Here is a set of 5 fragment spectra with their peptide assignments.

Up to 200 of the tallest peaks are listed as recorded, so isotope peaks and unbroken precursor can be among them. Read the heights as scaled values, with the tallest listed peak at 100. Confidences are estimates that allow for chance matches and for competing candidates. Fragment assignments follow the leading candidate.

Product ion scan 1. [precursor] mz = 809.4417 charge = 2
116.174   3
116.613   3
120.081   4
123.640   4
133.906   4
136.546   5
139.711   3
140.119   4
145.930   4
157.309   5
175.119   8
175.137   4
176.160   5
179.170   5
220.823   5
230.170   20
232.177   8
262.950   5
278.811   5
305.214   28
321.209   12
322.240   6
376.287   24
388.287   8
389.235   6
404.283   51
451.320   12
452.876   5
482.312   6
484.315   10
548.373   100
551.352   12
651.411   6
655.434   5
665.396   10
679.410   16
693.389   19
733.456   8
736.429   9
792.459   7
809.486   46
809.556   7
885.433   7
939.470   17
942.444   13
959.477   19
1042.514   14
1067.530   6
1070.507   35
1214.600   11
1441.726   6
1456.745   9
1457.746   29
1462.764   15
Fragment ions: 451.32 y1 +K[+304.2071]; 548.37 y2 +P; 733.46 y4 +GQ; 939.47 y6 +GC[+45.9877]; 1067.53 y7 +Q; 1214.60 y8 +F; 404.28 b1 +[+304.2071]-V; 551.35 b2 +F; 679.41 b3 +Q; 736.43 b4 +G; 885.43 b5 +C[+45.9877]; 942.44 b6 +G; 1070.51 b7 +Q; 376.29 a1; 651.41 a3; 1042.51 a7; 120.08 imm. F; 305.21 cleaved tag
Call: [+304.2071]-VFQGC[+45.9877]GQPK[+304.2071]
Assignment confidence: probable
From protein: Glypican-6 (Gpc6, Q9R087)
Location: 337-345
Organism: Mus musculus
Neutral mass: 1616.869 Da

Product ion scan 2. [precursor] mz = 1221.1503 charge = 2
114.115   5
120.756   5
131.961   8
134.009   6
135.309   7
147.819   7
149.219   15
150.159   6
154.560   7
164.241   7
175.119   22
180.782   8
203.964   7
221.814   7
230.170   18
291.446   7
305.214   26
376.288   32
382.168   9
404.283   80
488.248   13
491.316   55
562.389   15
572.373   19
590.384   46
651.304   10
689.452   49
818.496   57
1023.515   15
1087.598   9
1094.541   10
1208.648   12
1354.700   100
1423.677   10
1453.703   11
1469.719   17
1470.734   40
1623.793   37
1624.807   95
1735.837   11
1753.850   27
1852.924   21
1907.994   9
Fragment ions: 175.12 y1 +R; 488.25 y4 +SPE; 651.30 y5 +Y; 1023.52 y9; 1094.54 y10 +A; 1354.70 y12 +FI; 1469.72 y13 +N[+0.9840]; 1623.79 y15 +PG; 404.28 b1 +[+304.2071]-V; 491.32 b2 +S; 590.38 b3 +V; 689.45 b4 +V; 818.50 b5 +E; 1087.60 b8 +PGN[+0.9840]; 572.37 b3-H2O; 376.29 a1; 562.39 a3; 305.21 cleaved tag
Call: [+304.2071]-VSVVEPGN[+0.9840]FIAATSLYSPER
Assignment confidence: confident
Explained intensity: 63%
From protein: D-beta-hydroxybutyrate dehydrogenase, mitochondrial (Bdh1, Q80XN0)
Location: 233-252
Organism: Mus musculus
Neutral mass: 2440.286 Da

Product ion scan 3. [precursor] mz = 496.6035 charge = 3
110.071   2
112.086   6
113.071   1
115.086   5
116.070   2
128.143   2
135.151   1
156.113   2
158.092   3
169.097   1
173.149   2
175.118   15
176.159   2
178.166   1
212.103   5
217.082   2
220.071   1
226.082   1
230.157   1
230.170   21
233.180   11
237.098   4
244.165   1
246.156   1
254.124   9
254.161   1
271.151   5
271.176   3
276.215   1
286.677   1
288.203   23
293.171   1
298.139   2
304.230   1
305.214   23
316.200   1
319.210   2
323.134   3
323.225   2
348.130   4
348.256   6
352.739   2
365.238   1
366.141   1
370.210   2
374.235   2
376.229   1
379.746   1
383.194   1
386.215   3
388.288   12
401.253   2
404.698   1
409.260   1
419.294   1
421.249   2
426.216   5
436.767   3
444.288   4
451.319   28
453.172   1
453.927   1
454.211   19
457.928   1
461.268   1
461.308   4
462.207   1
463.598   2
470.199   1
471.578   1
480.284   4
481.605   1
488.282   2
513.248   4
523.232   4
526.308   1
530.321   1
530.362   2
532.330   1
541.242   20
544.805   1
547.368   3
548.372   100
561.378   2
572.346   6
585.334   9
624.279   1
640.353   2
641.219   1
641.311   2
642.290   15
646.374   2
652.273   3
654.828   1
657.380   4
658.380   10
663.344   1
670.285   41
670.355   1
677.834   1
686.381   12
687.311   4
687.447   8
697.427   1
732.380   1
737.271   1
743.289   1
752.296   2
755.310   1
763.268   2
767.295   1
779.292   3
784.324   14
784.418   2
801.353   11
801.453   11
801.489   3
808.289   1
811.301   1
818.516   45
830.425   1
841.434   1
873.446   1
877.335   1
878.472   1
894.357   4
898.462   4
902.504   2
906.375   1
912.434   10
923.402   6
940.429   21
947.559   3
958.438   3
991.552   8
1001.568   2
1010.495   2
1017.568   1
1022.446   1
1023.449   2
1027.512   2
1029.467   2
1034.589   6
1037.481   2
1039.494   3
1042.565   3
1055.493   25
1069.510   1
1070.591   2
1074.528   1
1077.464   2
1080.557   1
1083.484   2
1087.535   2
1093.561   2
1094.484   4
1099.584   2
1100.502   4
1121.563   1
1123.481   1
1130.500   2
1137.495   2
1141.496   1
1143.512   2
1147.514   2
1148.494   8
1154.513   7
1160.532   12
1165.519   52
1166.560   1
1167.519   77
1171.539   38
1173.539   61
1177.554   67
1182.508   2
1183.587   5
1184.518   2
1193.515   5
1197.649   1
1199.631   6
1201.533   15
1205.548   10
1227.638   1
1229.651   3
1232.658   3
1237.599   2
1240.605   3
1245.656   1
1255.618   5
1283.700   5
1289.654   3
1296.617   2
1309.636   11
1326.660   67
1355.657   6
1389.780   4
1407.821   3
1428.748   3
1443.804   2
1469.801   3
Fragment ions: 451.32 y1 +K[+304.2071]; 548.37 y2 +P; 352.74 y3++ +R; 818.52 y4 +N; 947.56 y5 +E; 1034.59 y6 +S; 454.21 b1 +[+304.2071]-C[+45.9877]; 541.24 b2 +S; 670.29 b3 +E; 784.32 b4 +N; 940.43 b5 +R; 1037.48 b6 +P; 530.36 y2-H2O; 687.45 y3-NH3; 801.49 y4-NH3; 1017.57 y6-NH3; 523.23 b2-H2O; 652.27 b3-H2O; 767.30 b4-NH3; 923.40 b5-NH3; 462.21 b5-NH3++; 426.22 a1; 513.25 a2; 642.29 a3; 912.43 a5; 112.09 imm. R-NH3; 305.21 cleaved tag; 128.14 reporter; 135.15 reporter
Call: [+304.2071]-C[+45.9877]SENRPK[+304.2071]
Assignment confidence: probable
From protein: High mobility group protein B2 (Hmgb2, P30681)
Location: 106-112
Organism: Mus musculus
Neutral mass: 1486.789 Da

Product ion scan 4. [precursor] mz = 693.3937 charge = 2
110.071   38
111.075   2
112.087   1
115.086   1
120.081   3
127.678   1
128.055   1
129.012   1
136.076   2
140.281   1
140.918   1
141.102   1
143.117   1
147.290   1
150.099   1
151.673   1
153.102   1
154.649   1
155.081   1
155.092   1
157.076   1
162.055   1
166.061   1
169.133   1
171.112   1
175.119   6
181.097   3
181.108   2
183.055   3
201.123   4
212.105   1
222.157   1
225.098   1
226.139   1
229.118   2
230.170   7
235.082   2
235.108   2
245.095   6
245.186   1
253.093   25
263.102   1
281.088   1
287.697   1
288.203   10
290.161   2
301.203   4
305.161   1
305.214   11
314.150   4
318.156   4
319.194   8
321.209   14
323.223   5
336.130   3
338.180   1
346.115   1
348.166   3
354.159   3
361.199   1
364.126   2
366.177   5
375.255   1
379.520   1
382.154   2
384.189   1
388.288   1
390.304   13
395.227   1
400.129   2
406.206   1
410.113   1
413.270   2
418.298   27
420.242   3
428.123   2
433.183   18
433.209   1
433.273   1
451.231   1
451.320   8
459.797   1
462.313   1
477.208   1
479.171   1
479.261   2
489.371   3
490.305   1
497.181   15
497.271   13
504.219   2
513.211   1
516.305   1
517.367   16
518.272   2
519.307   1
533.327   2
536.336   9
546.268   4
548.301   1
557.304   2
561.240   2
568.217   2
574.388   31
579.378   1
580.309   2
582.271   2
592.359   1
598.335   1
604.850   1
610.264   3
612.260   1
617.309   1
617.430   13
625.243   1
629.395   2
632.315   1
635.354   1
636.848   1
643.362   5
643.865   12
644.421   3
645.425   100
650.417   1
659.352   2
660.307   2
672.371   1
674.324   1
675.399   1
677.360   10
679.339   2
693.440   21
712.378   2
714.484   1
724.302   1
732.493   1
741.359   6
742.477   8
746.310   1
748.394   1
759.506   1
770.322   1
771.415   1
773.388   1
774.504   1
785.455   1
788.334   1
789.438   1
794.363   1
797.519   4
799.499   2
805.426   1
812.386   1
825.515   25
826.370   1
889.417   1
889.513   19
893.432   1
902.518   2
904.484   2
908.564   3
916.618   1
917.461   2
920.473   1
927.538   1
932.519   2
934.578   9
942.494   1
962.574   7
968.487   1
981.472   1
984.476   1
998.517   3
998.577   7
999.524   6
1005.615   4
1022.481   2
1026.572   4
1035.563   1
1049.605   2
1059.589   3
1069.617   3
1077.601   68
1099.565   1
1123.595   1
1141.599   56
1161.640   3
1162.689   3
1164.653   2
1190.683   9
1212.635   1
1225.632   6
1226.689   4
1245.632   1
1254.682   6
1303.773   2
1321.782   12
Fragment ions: 245.19 y2 +LL; 497.27 y4 +HD; 741.36 y6 +PM[+15.9949]; 968.49 y9 +VGA; 418.30 b1 +[+304.2071]-I; 517.37 b2 +V; 574.39 b3 +G; 645.43 b4 +A; 742.48 b5 +P; 889.51 b6 +M[+15.9949]; 1026.57 b7 +H; 1141.60 b8 +D; 1254.68 b9 +L; 479.26 y4-H2O; 580.31 y5-CH4SO; 677.36 y6-CH4SO; 748.39 y7-CH4SO; 904.48 y9-CH4SO; 825.52 b6-CH4SO; 962.57 b7-CH4SO; 1077.60 b8-CH4SO; 1123.60 b8-H2O; 1190.68 b9-CH4SO; 390.30 a1; 489.37 a2; 617.43 a4; 714.48 a5; 998.58 a7; 1226.69 a9; 201.12 int(DL-CO); 225.10 int(HD-CO); 229.12 int(DL); 245.10 int(PM[+15.9949]); 253.09 int(HD); 366.18 int(HDL); 382.15 int(PM[+15.9949]H); 400.13 int(M[+15.9949]HD); 497.18 int(PM[+15.9949]HD); 513.21 int(M[+15.9949]HDL); 610.26 int(PM[+15.9949]HDL); 110.07 imm. H; 305.21 cleaved tag; 111.08 imm. H isotope
Call: [+304.2071]-IVGAPM[+15.9949]HDLL
Assignment confidence: probable
Explained intensity: 62%
From protein: C-1-tetrahydrofolate synthase, cytoplasmic (Mthfd1, Q922D8)
Location: 176-185
Organism: Mus musculus
Neutral mass: 1384.773 Da
Peptide ends: one end was not made by the enzyme

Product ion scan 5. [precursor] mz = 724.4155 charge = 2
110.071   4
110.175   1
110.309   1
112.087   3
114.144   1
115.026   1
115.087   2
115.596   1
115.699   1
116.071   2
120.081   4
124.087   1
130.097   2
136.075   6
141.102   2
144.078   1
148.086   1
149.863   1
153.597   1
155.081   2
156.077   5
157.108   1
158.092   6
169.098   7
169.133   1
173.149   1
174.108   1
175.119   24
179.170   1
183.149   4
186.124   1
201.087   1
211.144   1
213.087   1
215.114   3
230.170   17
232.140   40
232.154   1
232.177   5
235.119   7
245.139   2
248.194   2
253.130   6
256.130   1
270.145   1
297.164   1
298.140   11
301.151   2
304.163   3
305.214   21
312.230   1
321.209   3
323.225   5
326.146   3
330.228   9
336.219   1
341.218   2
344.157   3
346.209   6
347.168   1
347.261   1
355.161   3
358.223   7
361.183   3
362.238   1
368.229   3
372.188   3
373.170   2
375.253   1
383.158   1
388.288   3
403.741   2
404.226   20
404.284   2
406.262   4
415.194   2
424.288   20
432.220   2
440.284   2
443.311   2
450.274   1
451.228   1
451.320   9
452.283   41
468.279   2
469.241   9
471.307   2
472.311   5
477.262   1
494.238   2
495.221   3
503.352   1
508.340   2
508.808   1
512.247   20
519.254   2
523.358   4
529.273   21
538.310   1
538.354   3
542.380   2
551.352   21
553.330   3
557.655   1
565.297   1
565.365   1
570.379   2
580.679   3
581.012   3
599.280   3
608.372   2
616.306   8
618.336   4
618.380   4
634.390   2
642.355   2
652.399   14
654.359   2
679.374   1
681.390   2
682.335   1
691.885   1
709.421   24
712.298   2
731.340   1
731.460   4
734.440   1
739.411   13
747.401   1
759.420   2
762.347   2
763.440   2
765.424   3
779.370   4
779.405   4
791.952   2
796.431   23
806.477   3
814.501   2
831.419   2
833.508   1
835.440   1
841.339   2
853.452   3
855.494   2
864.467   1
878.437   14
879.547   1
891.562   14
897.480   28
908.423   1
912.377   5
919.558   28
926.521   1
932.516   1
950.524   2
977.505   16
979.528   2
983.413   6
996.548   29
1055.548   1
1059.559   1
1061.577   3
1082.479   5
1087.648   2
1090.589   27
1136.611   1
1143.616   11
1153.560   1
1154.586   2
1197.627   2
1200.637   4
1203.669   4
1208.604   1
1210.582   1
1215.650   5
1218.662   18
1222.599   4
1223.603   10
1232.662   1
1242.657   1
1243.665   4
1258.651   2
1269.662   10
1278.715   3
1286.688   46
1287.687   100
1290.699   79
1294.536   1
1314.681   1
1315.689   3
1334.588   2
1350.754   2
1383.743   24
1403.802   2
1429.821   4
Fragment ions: 175.12 y1 +R; 232.14 y2 +G; 361.18 y3 +E; 432.22 y4 +A; 529.27 y5 +P; 642.36 y6 +L; 739.41 y7 +P; 796.43 y8 +G; 897.48 y9 +T; 996.55 y10 +V; 452.28 b1 +[+304.2071]-F; 551.35 b2 +V; 652.40 b3 +T; 709.42 b4 +G; 806.48 b5 +P; 919.56 b6 +L; 1087.65 b8 +PA; 157.11 y1-H2O; 158.09 y1-NH3; 215.11 y2-NH3; 344.16 y3-NH3; 415.19 y4-NH3; 512.25 y5-NH3; 779.41 y8-NH3; 979.53 y10-NH3; 634.39 b3-H2O; 424.29 a1; 523.36 a2; 891.56 a6; 256.13 int(TGP); 298.14 int(PAE); 355.16 int(PAEG); 565.30 int(PLPAEG); 112.09 imm. R-NH3; 120.08 imm. F; 305.21 cleaved tag
Call: [+304.2071]-FVTGPLPAEGR
Assignment confidence: confident
Explained intensity: 37%
From protein: Glyoxylate reductase/hydroxypyruvate reductase (Grhpr, Q91Z53)
Location: 10-20
Organism: Mus musculus
Neutral mass: 1446.816 Da
Peptide ends: one end was not made by the enzyme

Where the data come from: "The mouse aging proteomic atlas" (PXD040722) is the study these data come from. This one is from Mus musculus. The proteins were cleaved with trypsin. The instrument was Orbitrap Fusion Lumos.